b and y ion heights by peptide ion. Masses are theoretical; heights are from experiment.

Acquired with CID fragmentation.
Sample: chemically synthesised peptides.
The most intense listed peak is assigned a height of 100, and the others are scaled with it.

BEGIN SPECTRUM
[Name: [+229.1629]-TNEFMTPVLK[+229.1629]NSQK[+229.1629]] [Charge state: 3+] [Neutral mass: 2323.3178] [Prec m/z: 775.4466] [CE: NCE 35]
mass/charge Abund Ion
331.218 8 b1
376.276 28 y1
445.261 11 b2
504.334 11 y2
531.837 19 y5^2
574.303 39 b3
588.379 36 y6^2
591.366 22 y3
637.913 6 y7^2
686.440 100 y8^2
705.409 47 y4
721.372 36 b4
736.964 39 y9^2
802.484 25 y10^2
810.465 44 b10^2
852.412 28 b5
867.487 25 b11^2
876.018 67 y11^2
911.003 17 b12^2
940.539 22 y12^2
953.460 50 b6
975.032 39 b13^2
997.561 36 y13^2
1050.513 3 b7
1062.667 36 y5
1149.581 14 b8
1175.751 17 y6
1262.665 8 b9
1274.820 3 y7
1371.872 19 y8
1472.920 3 y9
END SPECTRUM

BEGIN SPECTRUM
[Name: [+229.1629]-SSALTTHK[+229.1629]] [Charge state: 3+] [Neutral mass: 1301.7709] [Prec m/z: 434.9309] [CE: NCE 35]
mass/charge Abund Ion
257.171 15 y2^2
307.695 8 y3^2
317.202 1 b1
358.219 4 y4^2
376.276 22 y1
404.234 100 b2
414.761 29 y5^2
450.279 4 y6^2
464.258 6 b7^2
475.271 4 b3
513.335 13 y2
588.355 5 b4
614.382 5 y3
689.403 4 b5
715.430 1 y4
790.451 6 b6
END SPECTRUM

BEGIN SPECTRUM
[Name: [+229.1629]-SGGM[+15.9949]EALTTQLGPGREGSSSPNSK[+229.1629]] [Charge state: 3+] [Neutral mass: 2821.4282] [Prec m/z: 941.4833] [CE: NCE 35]
mass/charge Abund Ion
674.403 67 y4
744.882 67 y13^2
891.444 67 b7
992.521 33 y8
1058.563 33 y19^2
1221.598 33 b10
1334.686 100 y11
END SPECTRUM

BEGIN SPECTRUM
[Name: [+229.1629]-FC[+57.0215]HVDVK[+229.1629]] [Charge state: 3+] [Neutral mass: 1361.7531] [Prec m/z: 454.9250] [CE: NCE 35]
mass/charge Abund Ion
337.668 62 b3^2
345.223 3 y4^2
376.276 28 y1
377.239 6 b1
387.202 36 b4^2
413.753 2 y5^2
444.715 42 b5^2
475.344 38 y2
494.250 10 b6^2
537.269 11 b2
590.371 100 y3
674.328 45 b3
689.440 14 y4
END SPECTRUM

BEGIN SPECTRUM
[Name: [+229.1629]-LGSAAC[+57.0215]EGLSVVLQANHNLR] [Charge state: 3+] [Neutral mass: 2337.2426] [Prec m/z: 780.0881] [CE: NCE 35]
mass/charge Abund Ion
288.203 4 y2
343.254 9 b1
400.276 4 b2
402.246 11 y3
426.725 6 y7^2
483.267 42 y8^2
487.308 9 b3
532.802 11 y9^2
539.305 19 y4
558.345 13 b4
582.336 11 y10^2
625.852 13 y11^2
629.382 64 b5
653.348 34 y5
682.394 6 y12^2
710.905 11 y13^2
724.385 81 y6
789.413 17 b6
852.443 100 y7
855.441 8 y15^2
890.960 6 y16^2
918.455 25 b7
926.478 8 y17^2
965.528 53 y8
969.009 15 b17^2
969.994 19 y18^2
975.477 38 b8
998.505 17 y19^2
1026.031 13 b18^2
1064.596 36 y9
1082.573 38 b19^2
1088.561 23 b9
1163.664 11 y10
1175.593 9 b10
1250.696 13 y11
1274.661 8 b11
1373.730 8 b12
1486.814 2 b13
END SPECTRUM

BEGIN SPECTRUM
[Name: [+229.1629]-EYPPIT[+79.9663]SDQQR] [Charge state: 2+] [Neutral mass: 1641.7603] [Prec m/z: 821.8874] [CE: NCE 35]
mass/charge Abund Ion
303.178 3 y2
359.213 38 b1
431.236 56 y3
464.200 1 y7^2
512.727 4 y8^2
522.276 100 b2
546.263 10 y4
561.253 3 y9^2
619.329 10 b3
633.295 87 y5
642.785 3 y10^2
716.382 18 b4
814.309 2 y6
829.466 12 b5
927.393 4 y7
1010.480 1 b6
1024.446 32 y8
1097.512 2 b7
1121.499 73 y9
1212.539 21 b8
1284.562 14 y10
1340.597 1 b9
1468.656 5 b10
END SPECTRUM

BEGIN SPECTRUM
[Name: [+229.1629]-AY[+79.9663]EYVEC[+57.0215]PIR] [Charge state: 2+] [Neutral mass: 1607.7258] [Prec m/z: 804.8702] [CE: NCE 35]
mass/charge Abund Ion
301.207 9 b1
385.256 16 y3
533.255 1 y8^2
544.237 7 b2
545.286 100 y4
673.280 25 b3
674.329 38 y5
773.397 36 y6
836.343 26 b4
935.411 44 b5
936.461 47 y7
1064.454 91 b6
1065.503 70 y8
1224.485 23 b7
1308.533 8 y9
1434.621 14 b9
END SPECTRUM

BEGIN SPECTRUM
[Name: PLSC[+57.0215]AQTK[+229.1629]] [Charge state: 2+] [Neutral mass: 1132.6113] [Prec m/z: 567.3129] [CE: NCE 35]
mass/charge Abund Ion
211.144 12 b2
298.176 14 b3
338.713 1 y4^2
376.276 47 y1
418.729 3 y5^2
458.207 100 b4
462.245 12 y6^2
477.323 66 y2
518.787 7 y7^2
529.244 16 b5
605.382 57 y3
657.302 16 b6
676.419 41 y4
758.350 8 b7
836.450 26 y5
923.482 61 y6
1036.566 1 y7
END SPECTRUM

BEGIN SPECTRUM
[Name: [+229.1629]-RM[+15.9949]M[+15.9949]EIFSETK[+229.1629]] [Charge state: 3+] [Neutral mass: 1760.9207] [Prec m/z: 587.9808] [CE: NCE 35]
mass/charge Abund Ion
376.276 100 y1
477.323 100 y2
535.272 50 b6^2
606.366 50 y3
643.310 50 b8^2
693.398 100 y4
840.466 50 y5
END SPECTRUM

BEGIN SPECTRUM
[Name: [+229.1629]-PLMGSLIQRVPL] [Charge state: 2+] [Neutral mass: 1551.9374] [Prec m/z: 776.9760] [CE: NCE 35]
mass/charge Abund Ion
229.155 4 y2
327.223 1 b1
328.223 2 y3
440.307 14 b2
484.324 4 y4
491.806 1 y9^2
557.326 1 y10^2
571.348 15 b3
612.383 48 y5
613.368 99 b9^2
628.369 11 b4
662.902 100 b10^2
711.429 83 b11^2
715.401 12 b5
725.467 11 y6
828.485 17 b6
838.551 5 y7
925.583 6 y8
941.569 16 b7
982.604 26 y9
1069.628 6 b8
1113.645 14 y10
1225.729 5 b9
1226.729 7 y11
1324.797 15 b10
END SPECTRUM

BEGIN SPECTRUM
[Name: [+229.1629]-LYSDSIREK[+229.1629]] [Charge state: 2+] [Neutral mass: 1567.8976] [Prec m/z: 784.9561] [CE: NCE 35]
mass/charge Abund Ion
343.254 16 b1
376.276 25 y1
431.271 22 y5^2
488.785 3 y6^2
505.318 11 y2
506.318 11 b2
532.301 2 y7^2
532.801 3 b7^2
593.350 7 b3
597.322 6 b8^2
613.833 7 y8^2
661.419 8 y3
708.377 100 b4
774.503 7 y4
795.409 5 b5
861.536 86 y5
908.493 4 b6
976.562 6 y6
1063.594 17 y7
1064.594 14 b7
1193.636 15 b8
1226.658 24 y8
END SPECTRUM

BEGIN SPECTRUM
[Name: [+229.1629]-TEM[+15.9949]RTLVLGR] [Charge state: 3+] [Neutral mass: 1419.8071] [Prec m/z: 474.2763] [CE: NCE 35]
mass/charge Abund Ion
444.293 22 y4
460.260 100 b2
481.284 56 y8^2
623.855 22 b9^2
658.425 22 y6
END SPECTRUM